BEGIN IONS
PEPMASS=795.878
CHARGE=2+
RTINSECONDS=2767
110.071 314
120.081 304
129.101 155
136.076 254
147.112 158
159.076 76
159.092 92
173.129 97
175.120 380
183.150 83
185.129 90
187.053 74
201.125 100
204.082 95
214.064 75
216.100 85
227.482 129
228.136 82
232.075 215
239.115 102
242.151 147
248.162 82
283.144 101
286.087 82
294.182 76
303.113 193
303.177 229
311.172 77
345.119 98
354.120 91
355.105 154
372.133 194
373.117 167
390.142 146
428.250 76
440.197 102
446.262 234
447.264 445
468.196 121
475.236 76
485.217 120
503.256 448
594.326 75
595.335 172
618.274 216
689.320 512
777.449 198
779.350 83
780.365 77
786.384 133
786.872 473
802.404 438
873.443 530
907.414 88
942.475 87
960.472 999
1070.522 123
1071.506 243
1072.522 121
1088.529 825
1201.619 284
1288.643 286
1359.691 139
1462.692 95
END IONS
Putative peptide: QCASLQSAIADAEQR (0.99)
Modified residues: none | Theoretical neutral mass: 1589.7468 Da | Backbone bonds with an ion: 13 of 14 | Neutral mass: 1589.741 Da | Order taken from the database: A12-E13
Annotated peaks:
- 175.120: y1
- 303.177: y2
- 503.256: y4
- 618.274: y5
- 689.320: y6
- 802.404: y7
- 873.443: y8
- 960.472: y9
- 1088.529: y10
- 1201.619: y11
- 1288.643: y12
- 1359.691: y13
- 1462.692: y14
- 232.075: b2
- 303.113: b3
- 390.142: b4
- 942.475: y9-H2O
- 1070.522: y10-H2O
- 1071.506: y10-NH3
- 214.064: b2-H2O
- 286.087: b3-NH3
- 372.133: b4-H2O
- 373.117: b4-NH3
- 485.217: b5-H2O
- 204.082: a2
- 786.872: prec-H2O²⁺
- 159.076: int AS
- 173.129: int SL-CO
- 185.129: int AI
- 201.125: int SL
- 216.100: int QS
- 242.151: int LQ

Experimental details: Organism: Bos taurus. Protein cleavage by trypsin. Fragmentation by HCD; spectra measured on Q Exactive HF.